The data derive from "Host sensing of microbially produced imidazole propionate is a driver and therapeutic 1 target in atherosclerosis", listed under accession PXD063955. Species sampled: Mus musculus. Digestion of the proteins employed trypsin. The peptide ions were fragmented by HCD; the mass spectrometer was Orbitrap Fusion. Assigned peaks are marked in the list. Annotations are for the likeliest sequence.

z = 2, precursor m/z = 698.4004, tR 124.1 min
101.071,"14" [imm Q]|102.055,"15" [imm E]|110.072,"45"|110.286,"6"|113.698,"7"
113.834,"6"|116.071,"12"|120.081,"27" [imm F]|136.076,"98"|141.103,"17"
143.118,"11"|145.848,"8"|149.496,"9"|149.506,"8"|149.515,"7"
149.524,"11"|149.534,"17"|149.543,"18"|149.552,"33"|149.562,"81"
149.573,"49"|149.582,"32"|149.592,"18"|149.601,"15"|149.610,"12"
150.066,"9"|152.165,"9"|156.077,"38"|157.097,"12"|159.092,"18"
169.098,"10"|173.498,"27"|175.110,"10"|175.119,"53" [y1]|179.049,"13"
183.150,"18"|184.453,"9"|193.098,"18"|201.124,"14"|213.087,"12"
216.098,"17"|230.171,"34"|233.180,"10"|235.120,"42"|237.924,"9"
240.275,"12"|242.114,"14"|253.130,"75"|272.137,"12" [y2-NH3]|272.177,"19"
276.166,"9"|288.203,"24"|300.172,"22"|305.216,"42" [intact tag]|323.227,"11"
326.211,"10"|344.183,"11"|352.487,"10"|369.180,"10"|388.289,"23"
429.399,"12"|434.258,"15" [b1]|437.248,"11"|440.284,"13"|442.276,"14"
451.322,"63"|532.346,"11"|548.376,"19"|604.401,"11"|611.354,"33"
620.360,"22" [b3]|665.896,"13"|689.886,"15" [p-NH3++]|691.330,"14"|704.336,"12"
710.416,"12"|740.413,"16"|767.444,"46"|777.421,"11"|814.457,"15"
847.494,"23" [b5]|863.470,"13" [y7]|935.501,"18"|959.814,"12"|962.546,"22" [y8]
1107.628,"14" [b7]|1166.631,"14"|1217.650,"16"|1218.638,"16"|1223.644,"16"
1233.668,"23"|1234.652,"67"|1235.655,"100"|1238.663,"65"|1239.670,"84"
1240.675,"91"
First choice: [+304.2071]-EVSVQFLNR
Reliability: 90%
Modifications: a TMTpro tag on the N-terminus | Calculated monoisotopic mass: 1394.7843 Da | Precursor error: +1.4 ppm | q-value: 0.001 | Species: Mus musculus | Precursor neutral mass: 1394.786 Da